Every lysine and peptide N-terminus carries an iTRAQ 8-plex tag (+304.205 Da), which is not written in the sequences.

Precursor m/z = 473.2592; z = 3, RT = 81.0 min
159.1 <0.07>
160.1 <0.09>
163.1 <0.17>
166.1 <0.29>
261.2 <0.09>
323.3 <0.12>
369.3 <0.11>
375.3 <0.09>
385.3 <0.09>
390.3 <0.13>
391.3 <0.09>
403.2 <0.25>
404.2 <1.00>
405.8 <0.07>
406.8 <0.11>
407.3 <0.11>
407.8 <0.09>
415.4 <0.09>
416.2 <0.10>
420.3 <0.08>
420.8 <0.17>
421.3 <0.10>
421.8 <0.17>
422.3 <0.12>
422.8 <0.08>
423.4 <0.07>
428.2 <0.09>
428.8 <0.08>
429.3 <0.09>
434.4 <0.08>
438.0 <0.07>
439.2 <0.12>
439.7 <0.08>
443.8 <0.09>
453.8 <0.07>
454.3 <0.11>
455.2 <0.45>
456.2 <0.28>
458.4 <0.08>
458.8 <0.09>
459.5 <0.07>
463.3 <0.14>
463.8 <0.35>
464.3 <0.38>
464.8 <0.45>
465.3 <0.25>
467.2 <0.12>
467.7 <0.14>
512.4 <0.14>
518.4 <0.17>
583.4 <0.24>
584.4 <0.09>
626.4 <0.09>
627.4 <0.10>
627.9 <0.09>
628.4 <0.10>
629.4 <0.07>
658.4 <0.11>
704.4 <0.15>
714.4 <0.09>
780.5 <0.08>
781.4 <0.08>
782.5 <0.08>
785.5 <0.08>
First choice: VNWMAHTVR 98%
Molecular formula: C56[13C]7H100N19[15N]O15S | Calculated monoisotopic mass: 1416.7603 Da | Matched intensity: 23% | Backbone bonds with an ion: 6 of 8 | Protein: Phosphatidylinositol 4,5-bisphosphate 3-kinase catalytic subunit beta isoform (Pik3cb, Q8BTI9) | Taxon: Mus musculus | Observed mass: 1416.756 Da | Order taken from the database: T7-R9
Explained peaks: 159.1 -> imm(W); 375.3 -> y3; 404.2 -> b1; 453.8 -> b5 2+; 512.4 -> y4; 518.4 -> b2; 583.4 -> y5; 584.4 -> y5 13C; 704.4 -> b3; 714.4 -> y6

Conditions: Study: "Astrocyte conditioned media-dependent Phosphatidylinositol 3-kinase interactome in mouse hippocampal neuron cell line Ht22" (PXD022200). This one is from Mus musculus. Sample details: strain: Ht22; material: cells; extract: PI3K p85 immunoprecipitate; mixed channels: astrocyte conditioned media x3, cell-free media x3, blocking-peptide negative control. Digestion protease: trypsin. Spectra were acquired by CID fragmentation; the instrument was Orbitrap Fusion. Fragment m/z values are accurate only to about 0.5.